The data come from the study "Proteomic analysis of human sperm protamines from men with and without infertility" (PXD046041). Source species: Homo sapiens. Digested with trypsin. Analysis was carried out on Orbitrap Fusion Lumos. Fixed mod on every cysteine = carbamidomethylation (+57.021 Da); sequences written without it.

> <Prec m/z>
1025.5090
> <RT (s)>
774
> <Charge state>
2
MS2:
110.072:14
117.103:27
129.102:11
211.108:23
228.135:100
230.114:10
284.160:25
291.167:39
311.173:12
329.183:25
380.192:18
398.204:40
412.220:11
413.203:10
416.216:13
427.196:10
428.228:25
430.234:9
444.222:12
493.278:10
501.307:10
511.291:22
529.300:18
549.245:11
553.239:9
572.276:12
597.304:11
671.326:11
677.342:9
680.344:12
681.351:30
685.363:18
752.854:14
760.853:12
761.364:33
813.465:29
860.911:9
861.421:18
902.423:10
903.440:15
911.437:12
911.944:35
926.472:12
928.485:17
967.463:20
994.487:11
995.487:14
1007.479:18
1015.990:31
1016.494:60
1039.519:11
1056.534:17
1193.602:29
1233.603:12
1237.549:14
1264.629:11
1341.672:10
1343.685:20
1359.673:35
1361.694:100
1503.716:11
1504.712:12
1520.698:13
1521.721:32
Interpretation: VQTSLCPAHQDKLQH(+15.99)GSK, probability 0.75
Precursor neutral mass: 2049.003 Da
Assigned peaks: 110.072 -> Imm-H, 129.102 -> y1-H2O, 211.108 -> b2-NH3, 228.135 -> b2, 230.114 -> QT internal, 291.167 -> y3, 311.173 -> b3-H2O, 329.183 -> b3, 398.204 -> b4-H2O, 416.216 -> b4, 427.196 -> y4-NH3, 444.222 -> y4, 501.307 -> a5, 511.291 -> b5-H2O, 529.300 -> b5, 549.245 -> PAHQD internal, 572.276 -> y5, 597.304 -> y10^2, 671.326 -> b6-H2O, 681.351 -> y12^2, 685.363 -> y6, 752.854 -> y13-NH3^2, 761.364 -> y13^2, 813.465 -> y7, 861.421 -> y15^2, 903.440 -> y16-NH3^2, 911.944 -> y16^2, 928.485 -> y8, 967.463 -> y17-NH3^2, 994.487 -> b9, 995.487 -> b9 isotope, 1016.494 -> precursor-H2O^2, 1039.519 -> y9-NH3, 1056.534 -> y9, 1193.602 -> y10, 1237.549 -> b11, 1264.629 -> y11, 1343.685 -> y12-H2O, 1361.694 -> y12, 1503.716 -> y13-H2O, 1504.712 -> y13-NH3, 1521.721 -> y13